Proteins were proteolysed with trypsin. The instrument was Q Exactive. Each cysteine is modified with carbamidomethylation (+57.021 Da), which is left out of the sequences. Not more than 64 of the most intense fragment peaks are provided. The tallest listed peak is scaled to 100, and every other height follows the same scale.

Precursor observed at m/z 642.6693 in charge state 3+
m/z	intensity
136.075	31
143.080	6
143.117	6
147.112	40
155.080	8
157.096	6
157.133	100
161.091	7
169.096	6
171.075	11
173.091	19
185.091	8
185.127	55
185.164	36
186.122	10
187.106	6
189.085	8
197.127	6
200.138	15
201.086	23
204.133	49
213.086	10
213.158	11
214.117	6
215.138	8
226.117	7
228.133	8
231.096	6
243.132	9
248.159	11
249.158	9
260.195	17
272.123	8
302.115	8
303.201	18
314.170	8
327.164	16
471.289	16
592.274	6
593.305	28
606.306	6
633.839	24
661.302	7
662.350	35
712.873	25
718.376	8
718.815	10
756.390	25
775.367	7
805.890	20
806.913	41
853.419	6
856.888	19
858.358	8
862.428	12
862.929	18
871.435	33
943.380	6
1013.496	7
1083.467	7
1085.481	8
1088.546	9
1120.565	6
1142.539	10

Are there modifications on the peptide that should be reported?
Modifications to report: none.

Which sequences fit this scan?
ALETSTGPQAVRDEPAVGK
Reliability: 99%

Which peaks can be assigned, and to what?
147.112 y1 | 155.080 int. GP | 157.096 int. VG | 157.133 a2 | 161.091 int. TS-CO | 169.096 int. PA | 171.075 int. TS-H2O | 185.127 b2 | 186.122 y2-H2O | 187.106 y2-NH3 | 189.085 int. TS | 204.133 y2 | 213.086 int. ET-H2O | 215.138 int. LE-CO | 226.117 int. PQ | 228.133 int. AVG | 231.096 int. ET | 243.132 int. LE | 303.201 y3 | 314.170 b3 | 471.289 y5 | 633.839 y12(2+) | 662.350 y13(2+) | 712.873 y14(2+) | 756.390 y15(2+) | 806.913 y16(2+) | 853.419 b17-NH3(2+) | 862.428 y17-H2O(2+) | 862.929 y17-NH3(2+) | 871.435 y17(2+)

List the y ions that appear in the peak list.
y1, y2, y3, y5, y12, y13, y14, y15, y16 and y17.

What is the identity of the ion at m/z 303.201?
m/z 303.201 represents y3, namely the last 3 residues (VGK), charge 1+.

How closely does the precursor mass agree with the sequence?
We calculate m/z 642.6691, so the error is +0.3 ppm.